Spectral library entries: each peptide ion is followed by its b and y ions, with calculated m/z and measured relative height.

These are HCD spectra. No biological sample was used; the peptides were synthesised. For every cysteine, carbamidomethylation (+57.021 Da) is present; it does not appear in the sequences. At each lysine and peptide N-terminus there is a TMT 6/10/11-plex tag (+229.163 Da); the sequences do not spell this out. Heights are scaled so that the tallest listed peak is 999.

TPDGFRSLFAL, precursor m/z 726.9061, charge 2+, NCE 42
	[132.102,130] = y1
	[203.139,140] = y2
	[331.218,999] = b1
	[350.207,20] = y3
	[452.248,160] = b6^2
	[495.764,60] = b7^2
	[543.298,519] = b3
	[552.306,50] = b8^2
	[600.319,300] = b4
	[625.840,60] = b9^2
	[661.359,40] = b10^2
	[706.425,40] = y6
	[747.387,170] = b5
	[910.515,809] = y8
	[990.521,20] = b7
	[1025.542,50] = y9
	[1122.594,300] = y10
	[1250.673,20] = b9

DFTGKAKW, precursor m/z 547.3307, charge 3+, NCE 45
	[205.097,20] = y1
	[345.197,999] = b1
	[492.266,240] = b2
	[495.829,20] = y4^2
	[504.300,100] = b5^2
	[524.339,90] = y5^2
	[539.818,70] = b6^2
	[562.355,210] = y2
	[574.863,70] = y6^2
	[593.313,140] = b3
	[633.392,200] = y3
	[648.397,220] = y7^2
	[650.335,60] = b4
	[1047.672,10] = y5
	[1078.630,10] = b6
	[1148.719,10] = y6

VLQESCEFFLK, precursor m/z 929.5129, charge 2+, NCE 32
	[329.239,999] = b1
	[376.276,929] = y1
	[442.323,629] = b2
	[489.360,440] = y2
	[570.381,470] = b3
	[636.428,380] = y3
	[699.424,490] = b4
	[765.397,20] = y10^2
	[783.497,380] = y4
	[786.456,180] = b5
	[912.539,190] = y5
	[946.487,140] = b6
	[1072.570,180] = y6
	[1075.529,420] = b7
	[1159.602,460] = y7
	[1222.598,350] = b8
	[1288.645,340] = y8
	[1369.666,370] = b9
	[1416.703,330] = y9
	[1482.750,290] = b10
	[1529.787,549] = y10

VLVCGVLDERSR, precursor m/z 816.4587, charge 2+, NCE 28
	[175.119,450] = y1
	[262.151,130] = y2
	[329.239,999] = b1
	[418.252,170] = y3
	[442.323,829] = b2
	[541.391,539] = b3
	[547.295,619] = y4
	[685.887,60] = b10^2
	[701.422,150] = b4
	[729.403,280] = b11^2
	[758.443,210] = b5
	[857.512,260] = b6
	[931.496,60] = y8
	[970.596,190] = b7
	[1085.623,729] = b8
	[1214.665,70] = b9
	[1457.798,260] = b11

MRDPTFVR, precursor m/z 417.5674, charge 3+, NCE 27
	[175.119,110] = y1
	[259.160,70] = b2^2
	[274.187,30] = y2
	[310.182,30] = y5^2
	[316.673,999] = b3^2
	[361.211,20] = b1
	[415.723,30] = b5^2
	[421.256,90] = y3
	[489.257,110] = b6^2
	[522.303,60] = y4
	[538.792,100] = b7^2
	[619.356,490] = y5
	[734.383,10] = y6